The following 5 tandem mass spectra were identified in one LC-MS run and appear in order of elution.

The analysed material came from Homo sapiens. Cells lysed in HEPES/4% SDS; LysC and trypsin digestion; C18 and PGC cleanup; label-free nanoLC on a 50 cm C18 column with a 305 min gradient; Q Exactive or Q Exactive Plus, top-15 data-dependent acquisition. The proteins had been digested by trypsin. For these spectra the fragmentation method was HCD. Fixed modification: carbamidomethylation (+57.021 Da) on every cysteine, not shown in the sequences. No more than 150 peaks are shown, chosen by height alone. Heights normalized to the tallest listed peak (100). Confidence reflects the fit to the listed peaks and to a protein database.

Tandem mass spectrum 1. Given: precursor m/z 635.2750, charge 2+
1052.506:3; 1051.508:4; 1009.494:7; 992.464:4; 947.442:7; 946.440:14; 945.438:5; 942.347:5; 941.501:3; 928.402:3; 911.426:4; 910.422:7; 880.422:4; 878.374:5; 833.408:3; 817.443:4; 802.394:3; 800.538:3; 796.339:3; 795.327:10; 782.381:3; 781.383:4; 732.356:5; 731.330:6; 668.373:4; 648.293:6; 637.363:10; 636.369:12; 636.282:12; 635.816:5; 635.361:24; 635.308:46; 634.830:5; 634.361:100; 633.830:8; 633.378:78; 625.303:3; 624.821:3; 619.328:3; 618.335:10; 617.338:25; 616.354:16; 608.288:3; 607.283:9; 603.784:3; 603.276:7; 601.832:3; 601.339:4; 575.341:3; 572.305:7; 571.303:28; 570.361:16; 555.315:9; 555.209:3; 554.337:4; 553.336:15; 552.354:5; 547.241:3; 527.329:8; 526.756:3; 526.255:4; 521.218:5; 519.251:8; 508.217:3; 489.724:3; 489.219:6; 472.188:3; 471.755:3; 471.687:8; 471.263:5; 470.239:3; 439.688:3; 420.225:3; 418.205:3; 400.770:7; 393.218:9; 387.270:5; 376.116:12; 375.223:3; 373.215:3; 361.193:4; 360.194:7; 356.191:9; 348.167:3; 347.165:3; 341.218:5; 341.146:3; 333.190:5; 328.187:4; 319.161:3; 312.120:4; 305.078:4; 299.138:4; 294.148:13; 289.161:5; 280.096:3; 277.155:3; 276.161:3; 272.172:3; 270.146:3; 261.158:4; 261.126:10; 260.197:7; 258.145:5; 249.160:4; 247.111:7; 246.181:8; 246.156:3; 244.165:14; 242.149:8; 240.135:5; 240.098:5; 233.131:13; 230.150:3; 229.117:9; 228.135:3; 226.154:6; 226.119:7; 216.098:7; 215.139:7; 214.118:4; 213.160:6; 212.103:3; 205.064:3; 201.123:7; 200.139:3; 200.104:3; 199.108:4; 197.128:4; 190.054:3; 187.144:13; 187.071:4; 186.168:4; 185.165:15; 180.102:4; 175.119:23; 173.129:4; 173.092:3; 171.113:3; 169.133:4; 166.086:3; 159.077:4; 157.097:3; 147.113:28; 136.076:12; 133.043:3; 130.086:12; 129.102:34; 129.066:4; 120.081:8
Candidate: LDVM[+15.9949]M[+15.9949]ETENR, 0.90
Mass error: -1.8 ppm
Backbone bonds with an ion: 8 of 9
Species: Homo sapiens
Matched peaks: 175.119 [y1]; 795.327 [y6]; 229.117 [b2]; 519.251 [y4]; 471.687 [y7++]; 603.276 [precursor-CH4SO++]; 201.123 [a2]; 648.293 [y5]; 731.330 [y6-CH4SO]; 489.219 [y8-CH4SO++]; 521.218 [y8++]; 289.161 [y2]; 942.347 [y7]; 328.187 [b3]; 418.205 [y3]; 472.188 [y7++ isotope]; 489.724 [y8-CH4SO++ isotope]; 439.688 [y7-CH4SO++]

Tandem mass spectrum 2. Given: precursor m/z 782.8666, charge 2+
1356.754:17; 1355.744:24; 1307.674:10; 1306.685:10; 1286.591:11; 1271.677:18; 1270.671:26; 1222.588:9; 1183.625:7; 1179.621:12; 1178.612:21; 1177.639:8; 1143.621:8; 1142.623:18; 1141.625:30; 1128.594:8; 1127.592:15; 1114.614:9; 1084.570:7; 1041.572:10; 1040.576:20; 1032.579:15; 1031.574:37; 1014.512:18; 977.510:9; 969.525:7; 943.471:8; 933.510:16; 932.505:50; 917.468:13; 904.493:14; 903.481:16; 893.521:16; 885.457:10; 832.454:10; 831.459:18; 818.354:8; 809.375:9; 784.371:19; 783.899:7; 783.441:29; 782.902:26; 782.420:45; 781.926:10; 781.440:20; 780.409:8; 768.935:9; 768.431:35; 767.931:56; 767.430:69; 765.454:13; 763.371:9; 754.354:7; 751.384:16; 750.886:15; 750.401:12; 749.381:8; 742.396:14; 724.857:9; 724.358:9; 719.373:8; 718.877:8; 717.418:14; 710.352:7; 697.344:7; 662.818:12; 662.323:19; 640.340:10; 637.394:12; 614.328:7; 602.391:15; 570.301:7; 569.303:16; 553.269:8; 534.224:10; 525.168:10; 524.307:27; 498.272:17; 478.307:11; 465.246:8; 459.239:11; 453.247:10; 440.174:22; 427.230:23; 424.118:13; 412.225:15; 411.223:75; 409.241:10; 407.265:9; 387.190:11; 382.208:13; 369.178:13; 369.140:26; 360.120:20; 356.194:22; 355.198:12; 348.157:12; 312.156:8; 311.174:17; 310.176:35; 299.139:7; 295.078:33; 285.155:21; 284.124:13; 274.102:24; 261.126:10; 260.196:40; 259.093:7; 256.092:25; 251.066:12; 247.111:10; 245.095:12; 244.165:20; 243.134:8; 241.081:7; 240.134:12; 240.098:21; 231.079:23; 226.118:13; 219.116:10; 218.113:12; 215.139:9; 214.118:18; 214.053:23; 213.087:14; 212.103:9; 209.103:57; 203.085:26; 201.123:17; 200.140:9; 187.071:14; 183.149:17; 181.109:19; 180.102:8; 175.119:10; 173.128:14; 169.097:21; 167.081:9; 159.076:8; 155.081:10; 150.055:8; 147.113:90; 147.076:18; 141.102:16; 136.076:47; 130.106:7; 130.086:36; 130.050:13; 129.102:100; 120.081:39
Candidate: M[+15.9949]M[+15.9949]ETFQQLITYK, 0.90
Mass error: -8.1 ppm
Backbone bonds with an ion: 9 of 11
Species: Homo sapiens
Matched peaks: 129.102 [y1-H2O]; 147.113 [y1]; 411.223 [y3]; 136.076 [imm(Y)]; 120.081 [imm(F)]; 130.086 [y1-NH3]; 310.176 [y2]; 295.078 [b2]; 1141.625 [y9]; 524.307 [y4]; 1270.671 [y10]; 231.079 [b2-CH4SO]; 360.120 [b3-CH4SO]; 1040.576 [y8]; 1271.677 [y10 isotope]; 1142.623 [y9 isotope]; 412.225 [y3 isotope]; 765.454 [y6]; 424.118 [b3]; 637.394 [y5]; 525.168 [b4]; 1041.572 [y8 isotope]; 1143.621 [y9 2nd isotope]; 130.106 [y1-H2O isotope]
Further peaks fit a co-eluting peptide: DASLM[+15.9949]VTNDGATILK (2+, m/z 782.90): 187.071 [b2]; 260.196 [y2]; 274.102 [b3]; 387.190 [b4]; 534.224 [b5]; 602.391 [y6]; 717.418 [y7]; 831.459 [y8]; 932.505 [y9]; 1031.574 [y10]; 1178.612 [y11]

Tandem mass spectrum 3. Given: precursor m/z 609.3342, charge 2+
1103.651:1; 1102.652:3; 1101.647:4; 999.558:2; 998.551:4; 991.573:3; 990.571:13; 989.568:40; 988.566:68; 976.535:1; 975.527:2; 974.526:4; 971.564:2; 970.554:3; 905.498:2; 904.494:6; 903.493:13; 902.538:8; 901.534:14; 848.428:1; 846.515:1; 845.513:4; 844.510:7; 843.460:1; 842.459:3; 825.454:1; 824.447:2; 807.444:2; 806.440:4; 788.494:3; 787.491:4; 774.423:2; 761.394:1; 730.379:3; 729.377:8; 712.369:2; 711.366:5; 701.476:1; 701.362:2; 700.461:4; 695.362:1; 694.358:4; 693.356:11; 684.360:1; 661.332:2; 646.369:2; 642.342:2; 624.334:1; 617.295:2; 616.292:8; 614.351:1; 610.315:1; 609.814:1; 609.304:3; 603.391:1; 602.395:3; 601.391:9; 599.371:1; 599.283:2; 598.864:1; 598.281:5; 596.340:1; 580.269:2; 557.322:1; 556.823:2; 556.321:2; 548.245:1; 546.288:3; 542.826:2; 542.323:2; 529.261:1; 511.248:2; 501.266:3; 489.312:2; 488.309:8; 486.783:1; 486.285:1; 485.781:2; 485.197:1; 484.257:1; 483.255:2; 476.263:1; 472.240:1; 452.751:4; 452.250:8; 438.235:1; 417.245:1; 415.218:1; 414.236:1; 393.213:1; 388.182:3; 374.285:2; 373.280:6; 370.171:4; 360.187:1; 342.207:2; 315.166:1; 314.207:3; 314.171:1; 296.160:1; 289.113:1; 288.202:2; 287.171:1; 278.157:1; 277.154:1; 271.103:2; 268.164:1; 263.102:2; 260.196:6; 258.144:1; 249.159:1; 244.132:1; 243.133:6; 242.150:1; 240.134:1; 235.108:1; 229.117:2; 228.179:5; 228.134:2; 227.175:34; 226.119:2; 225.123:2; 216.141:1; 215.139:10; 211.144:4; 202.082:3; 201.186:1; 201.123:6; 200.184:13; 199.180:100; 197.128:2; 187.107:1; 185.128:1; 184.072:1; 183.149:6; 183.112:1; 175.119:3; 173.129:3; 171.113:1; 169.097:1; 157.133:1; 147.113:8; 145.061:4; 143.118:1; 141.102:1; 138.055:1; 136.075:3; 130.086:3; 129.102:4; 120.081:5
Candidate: ELAPLFEELR at M+1, 0.90
Backbone bonds with an ion: 8 of 9
Matched peaks: 903.493 [y7]; 693.356 [y5]; 215.139 [a2]; 452.250 [y7++]; 243.133 [b2]; 904.494 [y7 isotope]; 120.081 [imm(F)]; 806.440 [y6]; 694.358 [y5 isotope]; 452.751 [y7++ isotope]; 974.526 [y8]; 546.288 [y4]; 175.119 [y1]; 288.202 [y2]; 225.123 [b2-H2O]; 807.444 [y6 isotope]; 905.498 [y7 2nd isotope]; 975.527 [y8 isotope]; 529.261 [y4-NH3]; 314.171 [b3]; 417.245 [y3]; 695.362 [y5 2nd isotope]; 296.160 [b3-H2O]; 976.535 [y8 2nd isotope]; 393.213 [b4-H2O]; 216.141 [a2 isotope]
Further peaks fit a co-eluting peptide: LLSGGSVLDIIK (2+, m/z 607.87): 147.113 [y1]; 227.175 [b2]; 260.196 [y2]; 314.207 [b3]; 373.280 [y3]; 488.309 [y4]; 601.391 [y5]; 614.351 [b7]; 700.461 [y6]; 787.491 [y7]; 842.459 [b9]; 844.510 [y8]; 901.534 [y9]; 988.566 [y10]; 1101.647 [y11]

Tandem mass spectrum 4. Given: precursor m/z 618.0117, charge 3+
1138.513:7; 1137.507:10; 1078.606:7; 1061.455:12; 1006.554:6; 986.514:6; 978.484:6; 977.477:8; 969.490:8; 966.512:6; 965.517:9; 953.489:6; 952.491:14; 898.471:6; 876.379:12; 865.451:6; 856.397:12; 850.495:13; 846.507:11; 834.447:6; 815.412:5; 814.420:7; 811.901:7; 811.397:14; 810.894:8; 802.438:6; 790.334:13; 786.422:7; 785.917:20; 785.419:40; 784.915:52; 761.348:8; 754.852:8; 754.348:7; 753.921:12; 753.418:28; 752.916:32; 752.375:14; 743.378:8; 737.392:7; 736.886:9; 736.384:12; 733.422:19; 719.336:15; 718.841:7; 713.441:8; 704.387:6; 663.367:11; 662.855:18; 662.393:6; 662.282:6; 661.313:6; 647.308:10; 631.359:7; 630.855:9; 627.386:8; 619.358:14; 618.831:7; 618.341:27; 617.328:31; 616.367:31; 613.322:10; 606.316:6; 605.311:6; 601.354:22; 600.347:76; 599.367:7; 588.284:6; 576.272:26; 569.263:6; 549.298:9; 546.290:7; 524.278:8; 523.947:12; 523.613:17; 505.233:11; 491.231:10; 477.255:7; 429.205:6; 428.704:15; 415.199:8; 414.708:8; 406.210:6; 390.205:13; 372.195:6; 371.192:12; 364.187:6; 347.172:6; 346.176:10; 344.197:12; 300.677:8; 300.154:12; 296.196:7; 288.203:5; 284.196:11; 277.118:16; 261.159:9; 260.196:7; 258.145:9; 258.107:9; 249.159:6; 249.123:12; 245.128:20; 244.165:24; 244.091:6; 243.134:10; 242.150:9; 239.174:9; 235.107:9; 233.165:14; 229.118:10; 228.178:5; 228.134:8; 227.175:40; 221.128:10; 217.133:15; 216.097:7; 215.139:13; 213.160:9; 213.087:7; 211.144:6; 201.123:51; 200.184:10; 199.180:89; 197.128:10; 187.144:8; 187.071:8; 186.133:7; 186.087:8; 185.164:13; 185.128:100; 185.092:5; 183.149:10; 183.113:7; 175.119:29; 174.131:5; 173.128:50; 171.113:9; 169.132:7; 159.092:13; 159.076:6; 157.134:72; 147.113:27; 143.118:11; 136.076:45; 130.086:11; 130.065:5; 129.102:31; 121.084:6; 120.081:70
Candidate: ALVPFVM[+15.9949]IDHIPNTIR, 0.99
Mass error: +3.0 ppm
Backbone bonds with an ion: 11 of 15
Species: Homo sapiens
Matched peaks: 185.128 [b2]; 600.347 [y5]; 157.134 [a2]; 120.081 [imm(F)]; 784.915 [y13++]; 785.419 [y13++ isotope]; 752.916 [y13-CH4SO++]; 175.119 [y1]; 753.418 [y13-CH4SO++ isotope]; 601.354 [y5 isotope]; 785.917 [y13++ 2nd isotope]; 662.855 [y11++]; 523.613 [y13+++]; 850.495 [y7]; 753.921 [y13-CH4SO++ 2nd isotope]; 736.384 [y12++]; 523.947 [y13+++ isotope]; 344.197 [int. VPF]; 284.196 [b3]; 491.231 [int. PFVM[+15.9949]]; 613.322 [y10++]; 965.517 [y8]; 630.855 [y11-CH4SO++]; 736.886 [y12++ isotope]; 300.677 [y5++]; 524.278 [y13+++ 2nd isotope]; 627.386 [b6]; 631.359 [y11-CH4SO++ isotope]; 186.133 [b2 isotope]; 737.392 [y12++ 2nd isotope]; 1078.606 [y9]; 786.422 [y13++ 3rd isotope]; 704.387 [y12-CH4SO++]; 121.084 [imm(F) isotope]; 966.512 [y8 isotope]; 834.447 [y14++]; 288.203 [y2]
Further peaks fit a co-eluting peptide: DPYTGQQISLFQAMQK (3+, m/z 618.97): 147.113 [y1]; 213.087 [b2]; 406.210 [y3]; 605.311 [y5]; 662.282 [b6]; 752.375 [y6]; 790.334 [b7]; 952.491 [y8]

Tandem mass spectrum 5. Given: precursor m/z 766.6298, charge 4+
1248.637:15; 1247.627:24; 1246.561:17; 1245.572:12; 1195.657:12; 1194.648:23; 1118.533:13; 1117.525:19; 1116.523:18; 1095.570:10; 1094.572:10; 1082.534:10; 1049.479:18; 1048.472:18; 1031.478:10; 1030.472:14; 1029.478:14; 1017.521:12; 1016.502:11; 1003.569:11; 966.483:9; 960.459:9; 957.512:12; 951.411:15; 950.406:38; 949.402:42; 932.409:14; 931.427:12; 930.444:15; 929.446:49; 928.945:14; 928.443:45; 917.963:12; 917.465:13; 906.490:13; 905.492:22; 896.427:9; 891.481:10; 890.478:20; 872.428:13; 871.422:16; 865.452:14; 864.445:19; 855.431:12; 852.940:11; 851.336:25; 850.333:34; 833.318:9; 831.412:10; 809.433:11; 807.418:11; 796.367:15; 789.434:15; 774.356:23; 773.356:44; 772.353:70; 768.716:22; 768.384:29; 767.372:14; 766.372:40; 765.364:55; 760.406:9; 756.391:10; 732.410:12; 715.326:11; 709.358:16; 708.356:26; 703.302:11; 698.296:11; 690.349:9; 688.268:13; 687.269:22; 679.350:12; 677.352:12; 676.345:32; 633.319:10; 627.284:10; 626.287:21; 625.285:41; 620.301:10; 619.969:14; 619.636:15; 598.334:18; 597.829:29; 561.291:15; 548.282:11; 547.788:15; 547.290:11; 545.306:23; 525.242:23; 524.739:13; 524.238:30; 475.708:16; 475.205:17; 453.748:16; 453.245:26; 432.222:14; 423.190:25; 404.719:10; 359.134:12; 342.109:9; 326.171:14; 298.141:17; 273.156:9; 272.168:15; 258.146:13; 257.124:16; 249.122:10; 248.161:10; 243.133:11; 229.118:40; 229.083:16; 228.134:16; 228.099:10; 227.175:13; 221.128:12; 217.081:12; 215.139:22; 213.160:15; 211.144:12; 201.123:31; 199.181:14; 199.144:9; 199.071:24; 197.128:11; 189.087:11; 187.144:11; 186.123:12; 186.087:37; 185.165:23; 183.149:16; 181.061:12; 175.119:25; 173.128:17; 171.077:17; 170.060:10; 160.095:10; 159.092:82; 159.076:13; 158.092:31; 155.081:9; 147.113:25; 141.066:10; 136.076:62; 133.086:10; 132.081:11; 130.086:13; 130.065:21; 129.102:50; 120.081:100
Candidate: NAATEDLWESLENASGKPIAAVM[+15.9949]NTWTK, 0.90
Mass error: +8.0 ppm
Backbone bonds with an ion: 10 of 27
Species: Homo sapiens
Matched peaks: 159.092 [imm(W)]; 129.102 [y1-H2O]; 186.087 [b2]; 158.092 [a2]; 147.113 [y1]; 257.124 [b3]; 796.367 [y6]; 130.086 [y1-NH3]; 917.465 [y17++]; 1017.521 [y19++]; 917.963 [y17++ isotope]; 852.940 [y16++]; 715.326 [b7]; 698.296 [b7-NH3]; 248.161 [y2]; 160.095 [imm(W) isotope]; 760.406 [y14++]